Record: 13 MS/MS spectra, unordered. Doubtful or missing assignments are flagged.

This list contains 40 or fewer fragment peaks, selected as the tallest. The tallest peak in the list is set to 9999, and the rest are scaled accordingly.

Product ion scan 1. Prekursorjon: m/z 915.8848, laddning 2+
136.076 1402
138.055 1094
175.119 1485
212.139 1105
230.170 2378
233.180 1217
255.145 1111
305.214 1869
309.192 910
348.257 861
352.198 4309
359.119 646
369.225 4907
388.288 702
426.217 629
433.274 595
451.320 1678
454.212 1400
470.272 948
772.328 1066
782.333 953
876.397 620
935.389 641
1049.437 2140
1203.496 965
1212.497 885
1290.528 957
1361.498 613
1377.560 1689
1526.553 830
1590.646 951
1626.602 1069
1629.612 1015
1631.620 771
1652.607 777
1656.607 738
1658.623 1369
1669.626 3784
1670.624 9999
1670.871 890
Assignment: [+304.2071]-C[+45.9877]SSGSYNYC[+45.9877]TPPR
Est. probability: 0.90
Close rivals: none close
Marked peaks: 136.076 [imm. Y], 175.119 [y1], 255.145 [y2-NH3], 305.214 [cleaved tag], 352.198 [y3-NH3], 369.225 [y3], 426.217 [a1], 454.212 [b1], 470.272 [y4], 772.328 [b5], 782.333 [y6], 935.389 [b6], 1049.437 [b7], 1203.496 [y10], 1212.497 [b8], 1290.528 [y11], 1361.498 [b9], 1377.560 [y12]

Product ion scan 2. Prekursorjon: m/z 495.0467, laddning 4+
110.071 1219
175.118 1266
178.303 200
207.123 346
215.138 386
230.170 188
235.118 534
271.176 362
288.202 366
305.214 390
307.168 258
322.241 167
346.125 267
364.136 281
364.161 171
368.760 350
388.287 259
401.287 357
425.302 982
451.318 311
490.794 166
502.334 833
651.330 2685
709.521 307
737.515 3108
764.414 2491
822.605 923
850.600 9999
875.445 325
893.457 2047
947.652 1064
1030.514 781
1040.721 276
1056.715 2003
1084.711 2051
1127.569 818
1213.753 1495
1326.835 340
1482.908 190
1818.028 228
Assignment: [+304.2071]-K[+304.2071]LPHELC[+45.9877]TLIR
Est. probability: 0.90
Close rivals: none close
Marked peaks: 110.071 [imm. H], 175.118 [y1], 207.123 [internal PH-CO], 215.138 [internal TL], 235.118 [internal PH], 271.176 [y2-NH3], 288.202 [y2], 305.214 [cleaved tag], 346.125 [internal LC[+45.9877]T-H2O], 364.136 [internal LC[+45.9877]T], 364.161 [internal PHE], 401.287 [y3], 490.794 [precursor-NH3^4], 502.334 [y4], 651.330 [y5], 709.521 [a1], 737.515 [b1], 764.414 [y6], 822.605 [a2], 850.600 [b2], 875.445 [y7-H2O], 893.457 [y7], 947.652 [b3], 1030.514 [y8], 1056.715 [a4], 1084.711 [b4], 1127.569 [y9], 1213.753 [b5], 1326.835 [b6]

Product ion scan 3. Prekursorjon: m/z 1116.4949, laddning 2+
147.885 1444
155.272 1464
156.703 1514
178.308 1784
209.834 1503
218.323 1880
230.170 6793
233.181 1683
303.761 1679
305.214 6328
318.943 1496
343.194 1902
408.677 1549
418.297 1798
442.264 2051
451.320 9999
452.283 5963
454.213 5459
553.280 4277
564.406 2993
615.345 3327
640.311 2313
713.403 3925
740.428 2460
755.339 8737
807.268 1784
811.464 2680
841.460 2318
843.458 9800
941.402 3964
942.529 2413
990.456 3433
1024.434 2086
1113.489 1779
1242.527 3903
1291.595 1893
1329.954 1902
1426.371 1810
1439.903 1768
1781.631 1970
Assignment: [+304.2071]-C[+45.9877]VSDGETAEC[+45.9877]QC[+45.9877]LK[+304.2071]
Est. probability: 0.90
Close rivals: none close
Marked peaks: 305.214 [cleaved tag], 451.320 [y1], 454.213 [b1], 553.280 [b2], 564.406 [y2], 640.311 [b3], 713.403 [y3], 755.339 [b4], 841.460 [y4], 941.402 [b6], 990.456 [y5], 1024.434 [b7-H2O], 1113.489 [b8], 1242.527 [b9], 1291.595 [y8]

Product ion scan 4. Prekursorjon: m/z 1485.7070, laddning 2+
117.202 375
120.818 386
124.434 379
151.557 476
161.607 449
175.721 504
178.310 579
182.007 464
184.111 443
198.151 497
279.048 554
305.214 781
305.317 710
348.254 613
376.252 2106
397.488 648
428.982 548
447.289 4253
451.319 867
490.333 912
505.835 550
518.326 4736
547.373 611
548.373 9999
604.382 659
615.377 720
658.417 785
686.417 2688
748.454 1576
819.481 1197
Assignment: [+304.2071]-AAAPAPEEEM[+15.9949]DEC[+45.9877]EQALAAEPK[+304.2071]
Est. probability: 0.90
Close rivals: none close
Marked peaks: 279.048 [internal EC[+45.9877]], 305.214 [cleaved tag], 348.254 [a1], 376.252 [b1], 447.289 [b2], 451.319 [y1], 490.333 [a3], 518.326 [b3], 548.373 [y2], 615.377 [b4], 658.417 [a5], 686.417 [b5], 748.454 [y4], 819.481 [y5]

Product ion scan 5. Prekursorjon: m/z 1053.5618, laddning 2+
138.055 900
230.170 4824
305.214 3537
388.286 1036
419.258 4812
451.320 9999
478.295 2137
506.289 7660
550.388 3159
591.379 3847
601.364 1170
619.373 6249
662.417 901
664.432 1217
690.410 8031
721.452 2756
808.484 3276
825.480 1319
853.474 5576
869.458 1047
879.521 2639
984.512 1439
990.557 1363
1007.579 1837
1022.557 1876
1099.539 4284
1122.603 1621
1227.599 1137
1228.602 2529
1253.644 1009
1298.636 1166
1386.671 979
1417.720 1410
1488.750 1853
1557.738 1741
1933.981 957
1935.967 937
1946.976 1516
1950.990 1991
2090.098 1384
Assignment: [TMTpro]-NSIAYMDQASGNVK[TMTpro]
Est. probability: 0.99
Close rivals: none close
Marked peaks: 305.214 [cleaved tag], 419.258 [b1], 451.320 [y1], 478.295 [a2], 506.289 [b2], 550.388 [y2], 591.379 [a3], 601.364 [b3-H2O], 619.373 [b3], 662.417 [a4], 664.432 [y3], 690.410 [b4], 721.452 [y4], 808.484 [y5], 825.480 [a5], 853.474 [b5], 879.521 [y6], 984.512 [b6], 990.557 [y7-NH3], 1007.579 [y7], 1099.539 [b7], 1122.603 [y8], 1227.599 [b8], 1253.644 [y9], 1298.636 [b9]

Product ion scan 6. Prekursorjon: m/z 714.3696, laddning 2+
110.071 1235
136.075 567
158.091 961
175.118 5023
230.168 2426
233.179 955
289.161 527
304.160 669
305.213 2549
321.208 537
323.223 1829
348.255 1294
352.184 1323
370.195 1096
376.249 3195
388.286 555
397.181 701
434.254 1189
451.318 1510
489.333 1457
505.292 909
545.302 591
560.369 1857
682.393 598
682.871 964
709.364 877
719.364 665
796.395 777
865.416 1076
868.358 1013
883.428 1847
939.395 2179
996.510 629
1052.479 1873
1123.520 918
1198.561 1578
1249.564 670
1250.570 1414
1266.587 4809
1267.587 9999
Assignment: [+304.2071]-ALAC[+45.9877]SSLQER
Est. probability: 0.90
Close rivals: none close
Marked peaks: 158.091 [y1-NH3], 175.118 [y1], 304.160 [y2], 305.213 [cleaved tag], 348.255 [a1], 376.249 [b1], 489.333 [b2], 545.302 [y4], 560.369 [b3], 709.364 [b4], 719.364 [y6], 796.395 [b5], 865.416 [b6-H2O], 868.358 [y7], 883.428 [b6], 939.395 [y8], 996.510 [b7], 1052.479 [y9]

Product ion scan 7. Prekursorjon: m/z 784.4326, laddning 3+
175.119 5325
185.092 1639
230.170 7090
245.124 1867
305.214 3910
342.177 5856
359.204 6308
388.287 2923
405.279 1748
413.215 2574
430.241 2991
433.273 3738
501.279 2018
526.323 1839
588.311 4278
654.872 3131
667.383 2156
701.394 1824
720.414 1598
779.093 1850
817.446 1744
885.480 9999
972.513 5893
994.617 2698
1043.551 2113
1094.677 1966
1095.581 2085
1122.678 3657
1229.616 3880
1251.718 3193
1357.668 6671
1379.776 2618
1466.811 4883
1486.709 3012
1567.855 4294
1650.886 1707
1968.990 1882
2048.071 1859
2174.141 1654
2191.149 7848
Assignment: [TMTpro]-QK[TMTpro]EGAEGASPSLSAAPSR
Est. probability: 0.99
Close rivals: none close
Marked peaks: 175.119 [y1], 185.092 [internal SP], 245.124 [y2-NH3], 305.214 [cleaved tag], 342.177 [y3-NH3], 359.204 [y3], 405.279 [a1], 413.215 [y4-NH3], 430.241 [y4], 433.273 [b1], 501.279 [y5], 526.323 [b4^2], 588.311 [y6], 654.872 [b7^2], 701.394 [y7], 817.446 [b11-NH3^2], 885.480 [y9], 972.513 [y10], 994.617 [b3], 1043.551 [y11], 1094.677 [a5], 1122.678 [b5], 1229.616 [y13], 1251.718 [b6], 1357.668 [y15], 1379.776 [b8], 1466.811 [b9], 1486.709 [y16], 1650.886 [b11]

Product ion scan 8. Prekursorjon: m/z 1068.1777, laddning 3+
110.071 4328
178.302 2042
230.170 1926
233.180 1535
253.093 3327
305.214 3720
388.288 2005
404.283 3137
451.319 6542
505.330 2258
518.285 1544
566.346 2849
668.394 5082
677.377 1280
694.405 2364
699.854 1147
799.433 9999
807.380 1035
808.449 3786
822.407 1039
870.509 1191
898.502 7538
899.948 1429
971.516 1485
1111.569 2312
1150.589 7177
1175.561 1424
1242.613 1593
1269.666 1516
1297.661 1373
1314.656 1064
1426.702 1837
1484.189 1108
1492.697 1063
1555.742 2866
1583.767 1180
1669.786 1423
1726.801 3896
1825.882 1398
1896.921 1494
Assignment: [TMTpro]-VTYMVHDFEEGGGVAMGM[Oxidation]YNQDK[TMTpro]
Est. probability: 0.80
Close rivals: [TMTpro]-VTYMVHDFEEGGGVAM[Oxidation]GMYNQDK[TMTpro] 0.15
Too few site-determining ions to place the modification firmly.
Marked peaks for the leading candidate: 110.071 [imm. H], 253.093 [internal HD], 305.214 [cleaved tag], 404.283 [b1], 451.319 [y1], 505.330 [b2], 518.285 [b6^2], 566.346 [y2], 668.394 [b3], 677.377 [y3-NH3], 694.405 [y3], 799.433 [b4], 808.449 [y4], 870.509 [a5], 898.502 [b5], 971.516 [y5], 1111.569 [y7-CH4SO], 1150.589 [b7], 1175.561 [y7], 1242.613 [y8-CH4SO], 1269.666 [a8], 1297.661 [b8], 1426.702 [b9], 1555.742 [b10], 1669.786 [b12], 1726.801 [b13], 1825.882 [b14], 1896.921 [b15]

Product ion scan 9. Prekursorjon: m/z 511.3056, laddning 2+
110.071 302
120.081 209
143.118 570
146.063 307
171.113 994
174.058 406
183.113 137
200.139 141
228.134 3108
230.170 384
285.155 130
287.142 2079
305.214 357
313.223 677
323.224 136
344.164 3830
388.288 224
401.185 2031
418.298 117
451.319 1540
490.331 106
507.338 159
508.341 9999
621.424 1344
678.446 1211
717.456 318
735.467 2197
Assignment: [Acetyl]-MLGGLGK[TMTpro]
Est. probability: 0.99
Close rivals: none close
Marked peaks: 143.118 [internal LG-CO], 146.063 [a1], 171.113 [internal LG], 174.058 [b1], 228.134 [internal LGG], 285.155 [internal GGLG], 287.142 [b2], 305.214 [cleaved tag], 344.164 [b3], 401.185 [b4], 451.319 [y1], 490.331 [y2-H2O], 508.341 [y2], 621.424 [y3], 678.446 [y4], 735.467 [y5]

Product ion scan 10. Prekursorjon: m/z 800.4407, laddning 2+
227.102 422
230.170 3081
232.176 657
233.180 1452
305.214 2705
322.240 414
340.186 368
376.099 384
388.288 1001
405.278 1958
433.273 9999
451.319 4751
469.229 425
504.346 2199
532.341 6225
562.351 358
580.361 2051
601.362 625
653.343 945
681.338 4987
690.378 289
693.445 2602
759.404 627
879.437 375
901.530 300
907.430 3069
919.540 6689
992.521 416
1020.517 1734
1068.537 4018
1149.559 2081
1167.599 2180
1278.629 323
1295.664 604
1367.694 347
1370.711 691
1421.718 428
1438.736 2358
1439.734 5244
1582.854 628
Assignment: [+304.2071]-QVC[+45.9877]PELEK[+304.2071]
Est. probability: 0.90
Close rivals: none close
Marked peaks: 227.102 [internal PE], 305.214 [cleaved tag], 340.186 [internal PEL], 376.099 [internal C[+45.9877]PE], 405.278 [a1], 433.273 [b1], 451.319 [y1], 469.229 [internal PELE], 504.346 [a2], 532.341 [b2], 562.351 [y2-H2O], 580.361 [y2], 653.343 [a3], 681.338 [b3], 693.445 [y3], 879.437 [a5], 901.530 [y5-H2O], 907.430 [b5], 919.540 [y5], 992.521 [a6], 1020.517 [b6], 1068.537 [y6], 1149.559 [b7], 1167.599 [y7]

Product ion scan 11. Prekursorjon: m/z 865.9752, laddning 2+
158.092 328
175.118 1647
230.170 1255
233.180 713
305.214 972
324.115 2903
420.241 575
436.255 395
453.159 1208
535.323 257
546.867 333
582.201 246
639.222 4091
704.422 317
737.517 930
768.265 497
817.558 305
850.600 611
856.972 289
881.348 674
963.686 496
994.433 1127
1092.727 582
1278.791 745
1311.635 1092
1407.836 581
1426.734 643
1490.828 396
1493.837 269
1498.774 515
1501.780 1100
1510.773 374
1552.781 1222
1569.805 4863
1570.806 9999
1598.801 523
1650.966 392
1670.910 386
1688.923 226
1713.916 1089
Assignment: [+304.2071]-K[+304.2071]LLEGEEC[+45.9877]R
Est. probability: 0.90
Close rivals: none close
Marked peaks: 158.092 [y1-NH3], 175.118 [y1], 305.214 [cleaved tag], 324.115 [y2], 453.159 [y3], 546.867 [b4^2], 582.201 [y4], 639.222 [y5], 704.422 [b7^2], 737.517 [b1], 768.265 [y6], 850.600 [b2], 856.972 [precursor-H2O^2], 881.348 [y7], 963.686 [b3], 994.433 [y8], 1092.727 [b4], 1278.791 [b6], 1407.836 [b7]

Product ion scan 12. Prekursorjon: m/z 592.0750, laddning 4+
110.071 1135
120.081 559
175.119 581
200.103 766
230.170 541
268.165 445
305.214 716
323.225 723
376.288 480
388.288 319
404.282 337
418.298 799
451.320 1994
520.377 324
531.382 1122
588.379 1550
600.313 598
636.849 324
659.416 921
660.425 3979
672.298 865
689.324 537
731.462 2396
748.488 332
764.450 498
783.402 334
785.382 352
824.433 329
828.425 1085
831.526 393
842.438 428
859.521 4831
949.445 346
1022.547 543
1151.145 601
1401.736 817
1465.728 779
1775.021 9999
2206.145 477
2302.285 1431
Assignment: [TMTpro]-RQELEAM[Oxidation]ASELQAHK[TMTpro]
Est. probability: 0.90
Close rivals: none close
Marked peaks: 110.071 [imm. H], 305.214 [cleaved tag], 451.320 [y1], 588.379 [y2], 659.416 [y3], 824.433 [y12^2], 1401.736 [b10-CH4SO], 1465.728 [b10]

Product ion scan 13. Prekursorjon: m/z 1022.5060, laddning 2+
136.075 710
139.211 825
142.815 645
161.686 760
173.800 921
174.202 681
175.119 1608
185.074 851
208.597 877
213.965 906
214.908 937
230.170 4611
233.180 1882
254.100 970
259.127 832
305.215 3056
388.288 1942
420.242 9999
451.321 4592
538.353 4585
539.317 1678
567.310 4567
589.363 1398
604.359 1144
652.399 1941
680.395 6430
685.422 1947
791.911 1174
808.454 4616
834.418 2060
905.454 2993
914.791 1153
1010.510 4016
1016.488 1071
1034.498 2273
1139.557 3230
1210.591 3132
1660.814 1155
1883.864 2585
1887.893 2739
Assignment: [+304.2071]-DFLQSDEAC[+45.9877]FSK[+304.2071]
Est. probability: 0.90
Close rivals: none close
Marked peaks: 305.215 [cleaved tag], 420.242 [b1], 451.321 [y1], 538.353 [y2], 539.317 [a2], 567.310 [b2], 652.399 [a3], 680.395 [b3], 685.422 [y3], 808.454 [b4], 834.418 [y4], 905.454 [y5], 1010.510 [b6], 1016.488 [y6-H2O], 1034.498 [y6], 1139.557 [b7], 1210.591 [b8]

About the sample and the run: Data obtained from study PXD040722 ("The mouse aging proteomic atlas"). Biological source: Mus musculus. Tissue pulverised in liquid nitrogen; whole-tissue lysate in Laemmli buffer or low-soluble fraction after SDS/water washes; S-Trap trypsin digestion, TMT16plex labelling, high-pH RP fractionation; nano-LC C18 on Orbitrap Fusion Lumos, positive DDA. Peptides were generated by digestion with trypsin. Source instrument: Orbitrap Fusion Lumos.